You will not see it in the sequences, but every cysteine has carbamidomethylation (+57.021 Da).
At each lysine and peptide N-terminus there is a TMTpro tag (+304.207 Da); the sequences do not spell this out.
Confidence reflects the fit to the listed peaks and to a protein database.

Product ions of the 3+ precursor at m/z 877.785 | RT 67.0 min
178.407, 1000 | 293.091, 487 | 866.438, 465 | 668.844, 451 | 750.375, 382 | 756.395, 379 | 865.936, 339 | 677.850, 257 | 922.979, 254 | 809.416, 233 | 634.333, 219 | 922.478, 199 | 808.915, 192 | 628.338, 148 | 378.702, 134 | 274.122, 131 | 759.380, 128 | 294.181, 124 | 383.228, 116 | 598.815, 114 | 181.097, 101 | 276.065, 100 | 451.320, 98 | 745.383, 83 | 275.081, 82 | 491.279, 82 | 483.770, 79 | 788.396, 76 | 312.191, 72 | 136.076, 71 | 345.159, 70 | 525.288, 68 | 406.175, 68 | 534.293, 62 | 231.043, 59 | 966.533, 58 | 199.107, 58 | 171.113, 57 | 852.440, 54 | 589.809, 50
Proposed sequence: ADHQPLTEASYVNLPTIALCN
Confidence: 99%
Modifications: only the fixed ones | Elemental formula: C109[13C]7H184N28[15N]2O37S | Monoisotopic mass: 2630.3335 Da | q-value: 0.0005 | Neutral mass: 2630.333 Da | Stretches of unproven order: A1-D2, P5-L6, P15-A18, C20-N21
Peak assignments: 136.076 imm. Y | 171.113 internal PT-CO | 181.097 internal PT-H2O | 199.107 internal PT | 274.122 internal LC | 275.081 y2-H2O | 276.065 y2-NH3 | 293.091 y2 | 294.181 internal PLT-H2O | 312.191 internal PLT | 345.159 internal ALC | 378.702 b4²⁺ | 383.228 internal PTIA | 406.175 y3 | 483.770 b6²⁺ | 491.279 b2 | 525.288 b7-H2O²⁺ | 534.293 b7²⁺ | 589.809 b8-H2O²⁺ | 598.815 b8²⁺ | 628.338 b3 | 634.333 b9²⁺ | 668.844 b10-H2O²⁺ | 677.850 b10²⁺ | 750.375 b11-H2O²⁺ | 756.395 b4 | 759.380 b11²⁺ | 788.396 y7 | 808.915 b12²⁺ | 809.416 b12²⁺ M+1 | 865.936 b13²⁺ | 866.438 b13²⁺ M+1 | 922.478 b14²⁺ | 922.979 b14²⁺ M+1 | 966.533 b6

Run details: Material from Homo sapiens was analysed. The proteins were cleaved with trypsin. Run on Orbitrap Fusion Lumos, fragmented with HCD.